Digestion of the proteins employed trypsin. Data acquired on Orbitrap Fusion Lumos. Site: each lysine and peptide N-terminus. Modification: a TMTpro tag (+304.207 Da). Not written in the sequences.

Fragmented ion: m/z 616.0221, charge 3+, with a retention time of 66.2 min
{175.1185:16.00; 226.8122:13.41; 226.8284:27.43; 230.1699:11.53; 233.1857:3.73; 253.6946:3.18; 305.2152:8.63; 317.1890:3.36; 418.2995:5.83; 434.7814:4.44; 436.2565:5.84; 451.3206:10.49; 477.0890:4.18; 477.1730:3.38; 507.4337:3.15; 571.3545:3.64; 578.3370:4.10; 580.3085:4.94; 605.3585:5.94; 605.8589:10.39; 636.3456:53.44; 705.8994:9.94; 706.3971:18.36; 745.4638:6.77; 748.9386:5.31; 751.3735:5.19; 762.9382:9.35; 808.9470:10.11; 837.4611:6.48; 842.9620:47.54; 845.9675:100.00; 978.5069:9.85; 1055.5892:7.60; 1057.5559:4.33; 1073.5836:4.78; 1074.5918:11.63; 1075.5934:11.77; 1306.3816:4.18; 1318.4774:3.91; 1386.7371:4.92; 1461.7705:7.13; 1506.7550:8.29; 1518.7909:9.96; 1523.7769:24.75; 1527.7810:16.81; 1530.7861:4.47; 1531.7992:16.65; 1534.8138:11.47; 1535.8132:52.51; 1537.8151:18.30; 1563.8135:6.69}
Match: MKLNDSNLFR
ID confidence: 99%
Could also be: none found
Mods: only the fixed ones
Molecular formula: C69[13C]14H138N18[15N]4O22S
Precursor mass error: +0.9 ppm
Explained intensity: 23%
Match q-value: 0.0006
Order not shown by the fragments: L3-N4, S6-N7
Peak assignments: y1 at 175.1185 | tag ion at 305.2152 | b2^2+ at 434.7814 | b1 at 436.2565 | b5^2+ at 605.8589 | y5 at 636.3456 | y9^2+ at 705.8994 | b7^2+ at 706.3971 | y6 at 751.3735 | b8^2+ at 762.9382 | y8 at 978.5069